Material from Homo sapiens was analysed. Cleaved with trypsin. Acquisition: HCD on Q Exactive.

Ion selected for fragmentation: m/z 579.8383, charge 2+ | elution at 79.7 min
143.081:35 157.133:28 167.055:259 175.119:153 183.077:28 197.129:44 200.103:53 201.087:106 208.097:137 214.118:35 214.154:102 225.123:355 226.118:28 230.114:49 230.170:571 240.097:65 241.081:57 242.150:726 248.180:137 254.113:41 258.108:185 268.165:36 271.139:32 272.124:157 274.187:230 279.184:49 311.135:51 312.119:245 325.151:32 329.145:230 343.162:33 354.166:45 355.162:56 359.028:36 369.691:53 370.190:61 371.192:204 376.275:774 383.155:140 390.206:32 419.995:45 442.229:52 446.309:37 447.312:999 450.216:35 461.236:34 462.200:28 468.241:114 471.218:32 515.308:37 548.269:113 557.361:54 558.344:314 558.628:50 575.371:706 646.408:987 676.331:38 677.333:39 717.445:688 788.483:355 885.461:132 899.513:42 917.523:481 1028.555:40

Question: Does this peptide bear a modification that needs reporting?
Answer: Yes, the following: a TMT 6/10/11-plex tag on K9.

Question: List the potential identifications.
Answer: {"LQEAAAQAK[TMT6plex]": 0.99}

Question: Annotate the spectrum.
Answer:
- y1, 376.275
- y2, 447.312
- y3, 575.371
- y4, 646.408
- y5, 717.445
- y6, 788.483
- y7, 917.523
- b2, 242.150
- b3, 371.192
- b4, 442.229
- y3-18, 557.361
- y3-17, 558.344
- y7-18, 899.513
- y8-17, 1028.555
- b2-17, 225.123
- b3-17, 354.166
- a2, 214.154
- int AA, 143.081
- int EA-18, 183.077
- int AQ, 200.103
- int EA, 201.087
- int AAA, 214.118
- int QE-28, 230.114
- int QE-18, 240.097
- int EAA-18, 254.113
- int QE, 258.108
- int AAQ, 271.139
- int EAA, 272.124
- int QEA-18, 311.135
- int QEA, 329.145
- int EAAA, 343.162
- whole tag, 230.170

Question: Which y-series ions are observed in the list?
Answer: y1, y2, y3, y4, y5, y6 and y7.

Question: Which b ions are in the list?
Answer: b2, b3 and b4.

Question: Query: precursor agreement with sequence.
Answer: Referenced to the computed m/z of 579.8376, the error is +1.1 ppm.

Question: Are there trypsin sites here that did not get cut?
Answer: No site was missed.